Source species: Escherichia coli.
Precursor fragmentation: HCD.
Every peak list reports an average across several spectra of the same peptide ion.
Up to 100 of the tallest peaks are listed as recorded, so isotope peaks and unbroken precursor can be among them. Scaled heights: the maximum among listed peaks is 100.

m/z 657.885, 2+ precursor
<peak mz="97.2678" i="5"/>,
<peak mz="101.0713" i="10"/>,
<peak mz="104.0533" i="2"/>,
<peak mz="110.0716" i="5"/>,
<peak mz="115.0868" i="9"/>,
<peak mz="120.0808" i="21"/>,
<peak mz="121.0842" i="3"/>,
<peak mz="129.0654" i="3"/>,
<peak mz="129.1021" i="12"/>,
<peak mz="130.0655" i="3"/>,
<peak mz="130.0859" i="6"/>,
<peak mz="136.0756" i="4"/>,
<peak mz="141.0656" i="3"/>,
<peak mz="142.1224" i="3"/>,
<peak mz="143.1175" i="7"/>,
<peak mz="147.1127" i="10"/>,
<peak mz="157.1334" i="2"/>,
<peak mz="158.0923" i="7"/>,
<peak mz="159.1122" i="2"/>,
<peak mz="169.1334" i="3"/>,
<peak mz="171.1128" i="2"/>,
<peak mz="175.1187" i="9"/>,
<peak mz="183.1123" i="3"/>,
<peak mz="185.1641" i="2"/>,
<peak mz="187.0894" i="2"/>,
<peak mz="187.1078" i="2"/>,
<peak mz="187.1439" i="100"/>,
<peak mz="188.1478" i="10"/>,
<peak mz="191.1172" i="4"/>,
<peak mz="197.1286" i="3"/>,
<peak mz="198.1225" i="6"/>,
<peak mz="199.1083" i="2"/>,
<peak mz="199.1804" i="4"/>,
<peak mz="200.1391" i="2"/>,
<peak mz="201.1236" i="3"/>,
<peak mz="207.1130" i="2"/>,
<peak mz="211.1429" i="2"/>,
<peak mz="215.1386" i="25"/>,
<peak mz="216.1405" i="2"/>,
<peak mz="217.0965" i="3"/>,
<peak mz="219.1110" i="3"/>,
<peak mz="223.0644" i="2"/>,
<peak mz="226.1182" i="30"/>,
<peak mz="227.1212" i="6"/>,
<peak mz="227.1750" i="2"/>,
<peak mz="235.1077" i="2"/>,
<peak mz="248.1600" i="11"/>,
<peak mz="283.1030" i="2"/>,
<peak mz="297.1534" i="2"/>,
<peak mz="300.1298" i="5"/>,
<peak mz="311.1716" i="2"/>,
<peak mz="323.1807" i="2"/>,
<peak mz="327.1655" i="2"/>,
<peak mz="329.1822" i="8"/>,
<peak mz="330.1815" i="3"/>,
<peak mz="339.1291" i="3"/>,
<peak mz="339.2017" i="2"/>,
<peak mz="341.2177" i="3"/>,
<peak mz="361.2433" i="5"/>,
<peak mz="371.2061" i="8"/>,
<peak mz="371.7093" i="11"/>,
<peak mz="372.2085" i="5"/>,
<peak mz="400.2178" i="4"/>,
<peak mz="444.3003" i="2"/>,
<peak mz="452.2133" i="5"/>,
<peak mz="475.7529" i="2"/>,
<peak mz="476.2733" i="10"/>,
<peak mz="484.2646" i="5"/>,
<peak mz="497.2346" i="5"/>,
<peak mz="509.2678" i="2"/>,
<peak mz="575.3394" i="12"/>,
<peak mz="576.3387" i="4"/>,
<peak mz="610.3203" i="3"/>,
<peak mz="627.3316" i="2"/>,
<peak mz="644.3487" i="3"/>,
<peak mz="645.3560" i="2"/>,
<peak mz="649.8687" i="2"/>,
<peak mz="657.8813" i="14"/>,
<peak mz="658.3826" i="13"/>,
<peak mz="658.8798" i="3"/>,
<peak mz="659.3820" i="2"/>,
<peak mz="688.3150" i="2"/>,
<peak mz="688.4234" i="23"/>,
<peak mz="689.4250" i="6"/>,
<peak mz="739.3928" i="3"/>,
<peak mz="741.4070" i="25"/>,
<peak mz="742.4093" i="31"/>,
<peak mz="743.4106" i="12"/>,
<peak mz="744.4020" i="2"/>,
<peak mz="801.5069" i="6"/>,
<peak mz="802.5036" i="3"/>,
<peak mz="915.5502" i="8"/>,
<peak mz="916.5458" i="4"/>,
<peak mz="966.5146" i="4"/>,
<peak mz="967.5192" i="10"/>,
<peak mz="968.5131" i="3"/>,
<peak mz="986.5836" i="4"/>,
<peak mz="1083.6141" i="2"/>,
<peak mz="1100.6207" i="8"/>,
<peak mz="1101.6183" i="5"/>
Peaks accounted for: 147.11 (y1 +K) | 248.16 (y2 +T) | 361.24 (y3 +I) | 476.27 (y4 +D) | 575.34 (y5 +V) | 688.42 (y6 +I) | 801.51 (y7 +I) | 915.55 (y8 +N) | 986.58 (y9 +A) | 1100.62 (y10 +N) | 215.14 (b2 +TL) | 329.18 (b3 +N) | 400.22 (b4 +A) | 129.10 (y1-H2O) | 130.09 (y1-NH3) | 197.13 (b2-H2O) | 311.17 (b3-H2O) | 497.23 (b5-NH3) | 610.32 (b6-NH3) | 187.14 (a2) | 657.88 (parent(2+)) | 199.18 (internal II-CO) | 227.18 (internal II) | 300.13 (internal NAN) | 341.22 (internal NII) | 188.15 (a2+i) | 216.14 (b2+i) | 330.18 (b3+i) | 576.34 (y5+i) | 658.38 (parent(2+)+i) | 658.88 (parent(2+)+2i) | 659.38 (parent(2+)+3i) | 689.43 (y6+i) | 802.50 (y7+i) | 916.55 (y8+i) | 1101.62 (y10+i)
Possible peptides: {"TLNANIIVDITK": 0.99}
Modifications: none
Elemental formula: C58H103N15O19
Monoisotopic mass: 1313.7555 Da
Protein match: Lipopolysaccharide core biosynthesis protein WaaS (waaS, P27126)
Position in protein: 216-227
Order taken from the database: T1-L2